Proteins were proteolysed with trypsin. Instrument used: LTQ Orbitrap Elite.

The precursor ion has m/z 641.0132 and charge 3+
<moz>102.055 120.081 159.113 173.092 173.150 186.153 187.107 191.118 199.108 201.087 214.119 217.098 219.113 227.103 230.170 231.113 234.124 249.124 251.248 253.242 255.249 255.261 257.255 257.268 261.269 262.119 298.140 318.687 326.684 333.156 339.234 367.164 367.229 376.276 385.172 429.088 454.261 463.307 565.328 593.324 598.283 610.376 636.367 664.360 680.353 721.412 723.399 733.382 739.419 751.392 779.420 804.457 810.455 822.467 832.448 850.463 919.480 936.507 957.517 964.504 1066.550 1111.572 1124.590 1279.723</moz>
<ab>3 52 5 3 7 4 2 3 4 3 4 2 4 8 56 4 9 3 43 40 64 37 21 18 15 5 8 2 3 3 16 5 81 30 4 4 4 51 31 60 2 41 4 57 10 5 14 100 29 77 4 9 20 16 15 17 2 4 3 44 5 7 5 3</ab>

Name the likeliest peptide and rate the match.
(tmt)-HPEASVNFAEFSK(tmt) [very strong, 99%]

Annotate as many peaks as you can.
m/z 102.055: imm. E
m/z 120.081: imm. F
m/z 159.113: internal-SV-CO
m/z 173.092: internal-EA-CO
m/z 187.107: internal-SV
m/z 191.118: internal-FA-CO
m/z 199.108: internal-PE-CO
m/z 201.087: internal-EA
m/z 214.119: internal-VN
m/z 219.113: internal-FA
m/z 227.103: internal-PE
m/z 230.170: tag ion
m/z 234.124: internal-NF-CO
m/z 262.119: internal-NF
m/z 298.140: internal-PEA
m/z 333.156: internal-NFA
m/z 339.234: a1
m/z 367.229: b1
m/z 376.276: y1
m/z 385.172: internal-PEAS
m/z 463.307: y2
m/z 565.328: a3
m/z 593.324: b3
m/z 598.283: internal-PEASVN
m/z 610.376: y3
m/z 636.367: a4
m/z 664.360: b4
m/z 721.412: y4-H2O
m/z 723.399: a5
m/z 733.382: b5-H2O
m/z 739.419: y4
m/z 751.392: b5
m/z 810.455: y5
m/z 822.467: a6
m/z 832.448: b6-H2O
m/z 850.463: b6
m/z 936.507: a7
m/z 957.517: y6
m/z 964.504: b7
m/z 1111.572: b8

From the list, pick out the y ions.
y1, y2, y3, y4, y5 and y6.

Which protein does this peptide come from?
High mobility group protein B1-like (A0A3Q2CZM1), residues 30 to 42.

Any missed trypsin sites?
Count: 0.